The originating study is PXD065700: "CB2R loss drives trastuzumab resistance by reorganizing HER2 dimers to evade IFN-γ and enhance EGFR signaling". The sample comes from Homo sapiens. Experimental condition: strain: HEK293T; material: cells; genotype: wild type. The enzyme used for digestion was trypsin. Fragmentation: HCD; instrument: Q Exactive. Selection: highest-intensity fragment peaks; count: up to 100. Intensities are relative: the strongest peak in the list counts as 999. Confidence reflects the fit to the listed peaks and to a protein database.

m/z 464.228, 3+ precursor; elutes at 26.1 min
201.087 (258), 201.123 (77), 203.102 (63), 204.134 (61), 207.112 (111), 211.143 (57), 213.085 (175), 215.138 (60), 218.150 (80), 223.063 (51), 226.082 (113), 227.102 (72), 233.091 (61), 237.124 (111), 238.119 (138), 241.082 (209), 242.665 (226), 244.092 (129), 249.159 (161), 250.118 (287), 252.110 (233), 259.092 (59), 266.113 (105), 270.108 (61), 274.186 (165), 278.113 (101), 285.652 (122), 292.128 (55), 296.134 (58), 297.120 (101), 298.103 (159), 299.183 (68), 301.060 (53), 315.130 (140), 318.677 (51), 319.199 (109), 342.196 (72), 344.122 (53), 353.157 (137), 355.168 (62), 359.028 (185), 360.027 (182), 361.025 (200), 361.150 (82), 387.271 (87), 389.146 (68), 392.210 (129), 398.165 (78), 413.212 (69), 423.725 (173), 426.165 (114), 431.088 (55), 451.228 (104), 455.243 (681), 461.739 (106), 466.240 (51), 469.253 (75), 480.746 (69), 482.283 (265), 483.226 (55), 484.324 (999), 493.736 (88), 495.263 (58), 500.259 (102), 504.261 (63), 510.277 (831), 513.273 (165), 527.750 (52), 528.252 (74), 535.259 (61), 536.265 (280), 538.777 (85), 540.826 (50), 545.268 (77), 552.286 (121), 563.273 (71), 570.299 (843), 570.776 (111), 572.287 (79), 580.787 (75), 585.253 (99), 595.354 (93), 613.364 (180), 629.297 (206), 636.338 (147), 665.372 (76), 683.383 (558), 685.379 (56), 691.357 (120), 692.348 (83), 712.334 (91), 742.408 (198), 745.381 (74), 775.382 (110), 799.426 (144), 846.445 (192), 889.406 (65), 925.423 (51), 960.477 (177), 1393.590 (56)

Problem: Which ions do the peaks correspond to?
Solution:
y5: 570.299
y6: 683.383
y9-H2O²⁺: 536.265
y7: 846.445
y8: 960.477
b2-H2O: 213.085
y7²⁺: 423.725
y4: 513.273
internal AEN: 315.130
internal GH(cam)T: 353.157
y5²⁺: 285.652
y5-H2O: 552.286
y3: 319.199
internal AEN-H2O: 297.120
y2: 218.150
y9²⁺: 545.268
y2-NH3: 201.123
y6-H2O: 665.372
y10²⁺: 580.787
internal YLGH(cam): 528.252
y6²⁺: 342.196
y8²⁺: 480.746
a2: 203.102
y4-H2O: 495.263
internal LGH(cam)T: 466.240

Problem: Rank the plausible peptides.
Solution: ETAENYLGH(cam)TAK
Posterior probability: 90%
Competing matches: -

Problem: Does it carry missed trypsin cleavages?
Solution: No missed sites.